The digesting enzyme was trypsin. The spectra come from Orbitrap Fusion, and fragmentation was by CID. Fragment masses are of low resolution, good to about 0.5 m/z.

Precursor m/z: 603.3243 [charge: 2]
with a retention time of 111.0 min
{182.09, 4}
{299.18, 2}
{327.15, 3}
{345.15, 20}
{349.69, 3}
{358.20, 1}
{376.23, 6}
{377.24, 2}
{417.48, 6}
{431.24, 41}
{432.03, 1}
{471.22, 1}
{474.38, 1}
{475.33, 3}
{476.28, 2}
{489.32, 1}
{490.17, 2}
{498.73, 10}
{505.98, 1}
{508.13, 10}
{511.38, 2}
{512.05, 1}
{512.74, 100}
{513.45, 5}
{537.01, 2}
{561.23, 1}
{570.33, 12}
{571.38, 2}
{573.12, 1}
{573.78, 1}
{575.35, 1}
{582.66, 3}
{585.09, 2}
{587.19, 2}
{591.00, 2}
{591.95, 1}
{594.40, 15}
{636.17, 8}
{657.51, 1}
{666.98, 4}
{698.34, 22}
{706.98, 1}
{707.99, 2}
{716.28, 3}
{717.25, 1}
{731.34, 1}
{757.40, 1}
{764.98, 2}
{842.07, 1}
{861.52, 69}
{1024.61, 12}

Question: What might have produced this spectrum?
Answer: (tmt)-QLVQYYY - 0.99

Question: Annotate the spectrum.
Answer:
182.09 y1
327.15 y2-18
345.15 y2
490.17 y3-18
508.13 y3
570.33 b3
571.38 b3+i
594.40 p-18^2
636.17 y4
698.34 b4
861.52 b5
1024.61 b6

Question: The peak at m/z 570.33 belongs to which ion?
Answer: The peak at m/z 570.33 comes from b3, that is, the first 3 residues (QLV), charge 1+.